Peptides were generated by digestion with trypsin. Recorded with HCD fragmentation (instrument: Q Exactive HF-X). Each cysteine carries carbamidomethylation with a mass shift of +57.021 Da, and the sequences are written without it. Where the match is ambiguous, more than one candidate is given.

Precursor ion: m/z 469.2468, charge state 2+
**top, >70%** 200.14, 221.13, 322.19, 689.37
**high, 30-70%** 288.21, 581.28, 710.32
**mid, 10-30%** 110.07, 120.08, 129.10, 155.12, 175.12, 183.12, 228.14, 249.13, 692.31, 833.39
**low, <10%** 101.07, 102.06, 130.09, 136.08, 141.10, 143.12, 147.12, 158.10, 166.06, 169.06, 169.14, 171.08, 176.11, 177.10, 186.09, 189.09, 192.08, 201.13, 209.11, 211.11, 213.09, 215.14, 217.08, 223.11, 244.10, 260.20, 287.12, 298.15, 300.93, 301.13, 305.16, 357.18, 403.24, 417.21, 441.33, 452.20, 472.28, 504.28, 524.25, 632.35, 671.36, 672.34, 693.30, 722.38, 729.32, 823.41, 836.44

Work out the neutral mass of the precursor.
Using (m/z − 1.00728) × 2, the mass is 936.479 Da.

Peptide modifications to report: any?
No, none to report.

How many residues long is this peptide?
Peptide length = 8 residues.

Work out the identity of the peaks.
y1	175.12
y2	288.21
y3	403.24
y4	504.28
y5	632.35
y6	689.37
y7	836.44
b2	249.13
y1-NH3	158.10
y6-H2O	671.36
y6-NH3	672.34
a2	221.13
Imm-Q	101.07
Imm-F	120.08

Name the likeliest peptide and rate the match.
TFGQTDIR
Match probability: 0.99
Probable co-eluting peptide: NLEGSDFR/2 at m/z 469.23, with b2 228.14, y2 322.19, b3 357.18, y4 524.25, y5 581.28, y6 710.32, y7 823.41